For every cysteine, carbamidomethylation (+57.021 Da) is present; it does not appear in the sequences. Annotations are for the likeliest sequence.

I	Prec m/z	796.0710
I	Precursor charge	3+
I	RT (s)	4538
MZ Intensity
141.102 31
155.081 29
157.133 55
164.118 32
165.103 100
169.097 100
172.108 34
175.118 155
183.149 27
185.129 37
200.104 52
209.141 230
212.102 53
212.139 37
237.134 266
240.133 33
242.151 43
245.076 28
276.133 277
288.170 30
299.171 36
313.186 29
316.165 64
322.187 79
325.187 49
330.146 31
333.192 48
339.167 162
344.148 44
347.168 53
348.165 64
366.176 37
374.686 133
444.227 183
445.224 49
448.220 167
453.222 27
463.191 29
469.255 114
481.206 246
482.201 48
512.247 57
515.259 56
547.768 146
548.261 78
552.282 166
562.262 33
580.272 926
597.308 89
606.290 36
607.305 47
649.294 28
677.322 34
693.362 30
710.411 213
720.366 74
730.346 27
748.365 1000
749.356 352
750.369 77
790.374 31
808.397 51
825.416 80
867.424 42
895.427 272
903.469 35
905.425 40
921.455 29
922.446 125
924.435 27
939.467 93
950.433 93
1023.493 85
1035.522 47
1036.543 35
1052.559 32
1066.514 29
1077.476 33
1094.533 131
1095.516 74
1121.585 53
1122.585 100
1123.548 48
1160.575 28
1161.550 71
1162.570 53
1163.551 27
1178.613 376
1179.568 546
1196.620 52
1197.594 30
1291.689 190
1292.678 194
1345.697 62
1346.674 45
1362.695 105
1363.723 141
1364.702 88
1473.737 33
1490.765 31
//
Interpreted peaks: -
First choice: unassigned
Measured neutral mass: 2385.191 Da

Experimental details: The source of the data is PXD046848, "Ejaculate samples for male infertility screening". Species: Homo sapiens. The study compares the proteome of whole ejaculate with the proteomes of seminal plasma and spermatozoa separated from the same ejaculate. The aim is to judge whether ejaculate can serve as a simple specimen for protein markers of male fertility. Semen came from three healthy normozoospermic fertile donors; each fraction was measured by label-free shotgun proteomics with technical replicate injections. Conditions of this sample: material: seminal plasma; clinical group: healthy normozoospermic fertile. Peptides were produced with trypsin as the protease. Data acquired on Q Exactive HF.